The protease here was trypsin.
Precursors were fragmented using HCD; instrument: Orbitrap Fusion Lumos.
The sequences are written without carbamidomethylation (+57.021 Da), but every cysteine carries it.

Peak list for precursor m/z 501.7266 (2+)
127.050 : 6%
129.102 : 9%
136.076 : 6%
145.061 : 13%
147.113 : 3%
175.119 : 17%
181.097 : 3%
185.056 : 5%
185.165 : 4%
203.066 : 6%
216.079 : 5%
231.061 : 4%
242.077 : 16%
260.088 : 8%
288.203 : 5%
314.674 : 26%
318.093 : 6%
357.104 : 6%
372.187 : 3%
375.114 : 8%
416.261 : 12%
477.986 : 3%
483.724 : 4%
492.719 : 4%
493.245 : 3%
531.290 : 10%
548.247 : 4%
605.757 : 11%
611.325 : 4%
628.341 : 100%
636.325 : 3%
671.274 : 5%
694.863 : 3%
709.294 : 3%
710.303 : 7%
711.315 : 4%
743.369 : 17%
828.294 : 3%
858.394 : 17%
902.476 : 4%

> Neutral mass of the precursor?
1001.439 Da, obtained as 2 × (m/z − 1.00728).

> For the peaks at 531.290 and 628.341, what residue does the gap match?
The residue matching the gap of 97.051 is proline (P), residue mass 97.053.

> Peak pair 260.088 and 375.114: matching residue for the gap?
Subtraction gives 115.026, which matches the residue mass of aspartate (D) (115.027).

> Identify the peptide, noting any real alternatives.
{"GSDDPDQIR": "99%"}

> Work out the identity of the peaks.
127.050: b2-H2O; 145.061: b2; 175.119: y1; 185.056: int. SD-H2O; 203.066: int. SD; 231.061: int. DD; 242.077: b3-H2O; 260.088: b3; 288.203: y2; 314.674: y5²⁺; 318.093: int. SDD; 357.104: b4-H2O; 372.187: y6²⁺; 375.114: b4; 416.261: y3; 492.719: p-H2O²⁺; 531.290: y4; 628.341: y5; 743.369: y6; 858.394: y7

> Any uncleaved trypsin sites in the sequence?
No missed sites.

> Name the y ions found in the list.
y1, y2, y3, y4, y5, y6 and y7.